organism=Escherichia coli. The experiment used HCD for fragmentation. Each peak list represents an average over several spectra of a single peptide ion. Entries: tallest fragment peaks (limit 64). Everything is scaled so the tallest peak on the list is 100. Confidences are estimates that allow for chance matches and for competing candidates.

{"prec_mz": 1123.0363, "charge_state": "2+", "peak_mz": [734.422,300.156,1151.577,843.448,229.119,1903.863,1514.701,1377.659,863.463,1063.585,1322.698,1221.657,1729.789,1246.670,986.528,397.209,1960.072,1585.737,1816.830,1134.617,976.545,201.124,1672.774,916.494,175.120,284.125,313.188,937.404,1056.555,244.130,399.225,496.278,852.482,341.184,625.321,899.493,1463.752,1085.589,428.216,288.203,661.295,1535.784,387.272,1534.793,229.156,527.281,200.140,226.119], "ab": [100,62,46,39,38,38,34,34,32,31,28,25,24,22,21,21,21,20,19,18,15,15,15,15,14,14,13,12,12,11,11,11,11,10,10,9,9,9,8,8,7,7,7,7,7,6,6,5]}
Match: DLAVSSGSAC(+31.99)TSASLEPSYVLR
Conf.: 99%
Next best: nothing close
Bond coverage: 14 of 21
Stretches of unproven order: D1-L2, G7-C10, P17-Y19
Annotated peaks: 175.120 is y1, 201.124 is a2, 229.119 is b2, 288.203 is y2, 300.156 is b3, 387.272 is y3, 399.225 is b4, 734.422 is y6, 863.463 is y7, 976.545 is y8, 1063.585 is y9, 1134.617 is y10, 1221.657 is y11, 1322.698 is y12, 1672.774 is y16